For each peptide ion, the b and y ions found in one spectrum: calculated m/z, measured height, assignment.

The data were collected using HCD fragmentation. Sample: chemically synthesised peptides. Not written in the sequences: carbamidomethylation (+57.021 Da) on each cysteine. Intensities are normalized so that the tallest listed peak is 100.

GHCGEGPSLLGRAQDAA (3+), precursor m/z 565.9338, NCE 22
161.092 10 y2
195.088 3 b2
276.119 7 y3
344.672 1 y7²⁺
348.132 5 b7²⁺
355.118 1 b3
391.648 8 b8²⁺
401.214 17 y8²⁺
404.178 2 y4
448.190 39 b9²⁺
457.756 3 y9²⁺
475.215 2 y5
504.732 49 b10²⁺
533.243 2 b11²⁺
541.182 4 b5
549.799 2 y11²⁺
578.309 1 y12²⁺
598.204 6 b6
611.293 11 b12²⁺
631.316 4 y6
646.812 11 b13²⁺
688.337 91 y7
710.841 38 b14²⁺
751.357 1 y15²⁺
768.355 100 b15²⁺
782.289 15 b8
801.421 41 y8
803.873 59 b16²⁺
895.373 37 b9
914.505 5 y9
1001.537 2 y10
1008.457 1 b10

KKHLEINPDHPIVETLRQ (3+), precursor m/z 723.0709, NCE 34
129.102 100 b2²⁺
147.076 53 y1
257.197 16 b2
394.256 4 b3
478.282 19 y8²⁺
507.340 4 b4
517.309 13 y4
538.298 8 b9²⁺
546.812 11 y9²⁺
606.828 17 b10²⁺
646.352 20 y5
652.852 12 y11²⁺
709.873 8 y12²⁺
745.420 47 y6
830.936 6 y14²⁺
858.504 22 y7
863.510 9 b7
887.478 9 y15²⁺
955.557 97 y8
1075.589 15 b9
1092.616 13 y9
1212.648 5 b10

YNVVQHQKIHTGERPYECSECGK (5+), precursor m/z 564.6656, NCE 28
147.113 19 y1
204.134 25 y2
278.114 100 b2
290.623 2 y5²⁺
364.165 45 y3
370.639 4 y6²⁺
377.182 17 b3
512.264 2 b13³⁺
570.572 29 y14³⁺
580.240 17 y5
604.309 2 b5
608.266 7 y15³⁺
650.965 10 y16³⁺
693.651 14 y17³⁺
736.301 41 y12²⁺
739.337 72 y18³⁺
747.360 4 b18³⁺
782.023 24 y19³⁺
786.825 57 y13²⁺
815.046 55 y20³⁺
819.385 9 b20³⁺
855.354 33 y14²⁺
911.896 8 y15²⁺
975.943 8 y16²⁺
1039.973 6 y17²⁺
1108.502 3 y18²⁺

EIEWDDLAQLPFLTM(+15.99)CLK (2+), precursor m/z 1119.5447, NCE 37
147.113 22 y1
243.134 95 b2
260.197 38 y2
372.177 48 b3
420.228 100 y3
558.256 6 b4
567.263 50 y4
668.311 49 y5
673.283 7 b5
781.395 28 y6
788.310 12 b6
901.394 6 b7
928.463 7 y7
1025.516 61 y8
1138.600 12 y9

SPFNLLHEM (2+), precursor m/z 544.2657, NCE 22
150.058 8 y1
185.092 36 b2
279.101 13 y2
332.160 23 b3
405.219 8 b7²⁺
416.160 41 y3
446.203 18 b4
452.223 44 y7²⁺
469.740 75 b8²⁺
500.750 100 y8²⁺
529.244 47 y4
559.287 25 b5
642.328 30 y5
672.372 16 b6
756.371 53 y6
809.430 23 b7
903.439 68 y7
938.473 6 b8
1000.492 3 y8

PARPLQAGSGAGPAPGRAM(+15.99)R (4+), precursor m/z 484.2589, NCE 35
169.097 8 b2
175.119 25 y1
268.171 8 b5²⁺
291.157 10 y8³⁺
310.164 5 y9³⁺
325.198 14 b3
332.200 100 b6²⁺
352.187 16 y6²⁺
367.719 28 b7²⁺
387.706 11 y7²⁺
396.230 23 b8²⁺
436.232 36 y8²⁺
439.746 8 b9²⁺
464.743 64 y9²⁺
467.233 4 y15³⁺
468.257 31 b10²⁺
500.261 25 y10²⁺
528.772 56 y11²⁺
532.286 7 b12²⁺
535.335 46 b5
537.279 4 y17³⁺
572.288 44 y12²⁺
589.313 11 y18³⁺
600.799 56 y13²⁺
612.992 33 y19³⁺
636.317 47 y14²⁺
663.394 41 b6
700.347 6 y15²⁺
734.431 10 b7
791.452 14 b8
935.506 5 b10

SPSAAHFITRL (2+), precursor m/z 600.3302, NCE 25
132.102 23 y1
185.092 42 b2
272.124 16 b3
343.161 20 b4
389.251 17 y3
393.735 37 y6²⁺
414.198 49 b5
464.772 17 y8²⁺
502.335 26 y4
508.288 97 y9²⁺
534.783 100 b10²⁺
551.257 31 b6
556.814 91 y10²⁺
649.403 91 y5
698.326 22 b7
786.462 100 y6
857.499 56 y7
928.536 36 y8
1015.568 51 y9